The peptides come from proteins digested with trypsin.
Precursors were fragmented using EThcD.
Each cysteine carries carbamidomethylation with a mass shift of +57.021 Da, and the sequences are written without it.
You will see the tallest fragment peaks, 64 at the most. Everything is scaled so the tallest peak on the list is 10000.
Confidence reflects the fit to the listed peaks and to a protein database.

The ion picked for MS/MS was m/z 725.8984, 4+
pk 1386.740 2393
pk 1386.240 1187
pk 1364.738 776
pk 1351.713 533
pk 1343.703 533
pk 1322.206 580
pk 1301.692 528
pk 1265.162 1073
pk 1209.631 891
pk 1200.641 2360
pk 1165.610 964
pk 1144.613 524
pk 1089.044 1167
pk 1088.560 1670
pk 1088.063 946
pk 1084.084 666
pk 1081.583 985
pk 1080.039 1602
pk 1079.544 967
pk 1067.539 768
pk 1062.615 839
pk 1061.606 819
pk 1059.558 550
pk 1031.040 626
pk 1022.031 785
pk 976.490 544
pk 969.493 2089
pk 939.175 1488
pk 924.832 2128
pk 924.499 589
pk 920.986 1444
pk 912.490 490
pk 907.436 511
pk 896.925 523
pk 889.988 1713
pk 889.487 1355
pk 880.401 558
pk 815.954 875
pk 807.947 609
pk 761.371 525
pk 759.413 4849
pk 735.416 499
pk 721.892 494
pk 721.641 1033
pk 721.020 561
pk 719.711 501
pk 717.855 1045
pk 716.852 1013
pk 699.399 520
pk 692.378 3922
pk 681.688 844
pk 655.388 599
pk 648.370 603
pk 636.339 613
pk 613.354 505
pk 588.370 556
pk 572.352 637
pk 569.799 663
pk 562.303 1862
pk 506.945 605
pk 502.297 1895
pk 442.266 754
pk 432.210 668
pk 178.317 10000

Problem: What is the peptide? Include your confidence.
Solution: {"AKVGEEPLDIAFIPLDDKPTYSLLQK": "near certain"}

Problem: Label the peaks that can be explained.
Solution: y5 (588.370), y13^2 (759.413), y14^2 +I (815.954), y15^2 +F (889.487), y23^2 (1301.692), z5 (572.352), z6 +Y (735.416), z9 +KPT (1061.606), z14^2 (807.947), z22^2 (1265.162), b11^2 (562.303), b13^2 +FI (692.378), c5 (502.297), c17^2 (920.986), c20^2 +KPT (1084.084), c21^2 +Y (1165.610), c24^2 +SLL (1322.206), c25^2 +Q (1386.240), c25^3 (924.499), z9+1 (1062.615), precursor-17^4 (721.641), int(SLLQ) (442.266), precursor-17^4 13C (721.892), y15^2 13C (889.988), c25^2 13C (1386.740)

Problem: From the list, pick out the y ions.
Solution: y5, y13, y14, y15 and y23.